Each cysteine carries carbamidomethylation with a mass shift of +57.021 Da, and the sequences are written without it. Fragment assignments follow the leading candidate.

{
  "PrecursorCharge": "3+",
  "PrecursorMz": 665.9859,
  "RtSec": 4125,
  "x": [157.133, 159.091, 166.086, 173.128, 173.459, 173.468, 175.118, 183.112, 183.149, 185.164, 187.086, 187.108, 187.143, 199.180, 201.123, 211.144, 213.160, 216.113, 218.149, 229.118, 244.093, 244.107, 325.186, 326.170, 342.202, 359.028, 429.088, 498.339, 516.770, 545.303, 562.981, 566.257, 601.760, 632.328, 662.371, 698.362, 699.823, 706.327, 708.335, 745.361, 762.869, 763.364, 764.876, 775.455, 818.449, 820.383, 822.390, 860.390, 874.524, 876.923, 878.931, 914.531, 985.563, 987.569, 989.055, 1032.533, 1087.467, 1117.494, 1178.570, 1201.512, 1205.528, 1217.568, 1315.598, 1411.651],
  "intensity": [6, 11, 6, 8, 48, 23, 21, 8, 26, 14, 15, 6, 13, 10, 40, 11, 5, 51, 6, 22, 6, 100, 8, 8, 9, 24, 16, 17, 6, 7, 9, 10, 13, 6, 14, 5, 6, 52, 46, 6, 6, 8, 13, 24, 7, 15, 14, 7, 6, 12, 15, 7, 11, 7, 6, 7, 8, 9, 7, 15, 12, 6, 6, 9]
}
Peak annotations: 175.118: y1, 566.257: y4, 1087.467: y8, 1201.512: y9, 1411.651: y11, 706.327: y11(2+), 762.869: y12(2+), 820.383: y13(2+), 876.923: y14(2+), 244.107: b2, 216.113: a2, 325.186: internal PIN, 326.170: internal DLP, 342.202: internal IDL, 159.091: Imm-W, 763.364: y12(2+) isotope
Interpretation: GWIDLPINYDKDEFDR - 99%
Monoisotopic mass: 1994.9374 Da
Error: -0.8 ppm
Measured neutral mass: 1994.936 Da

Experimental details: Cecal microbial cells incubated anaerobically at 37 °C in 10-fold diluted Gifu medium with 4 g/l inulin or U-13C-inulin; proteins trypsin-digested; label-free DDA LC-MS/MS on Orbitrap Fusion. Proteins were cut into peptides with trypsin. Run on Orbitrap Fusion, fragmented with HCD.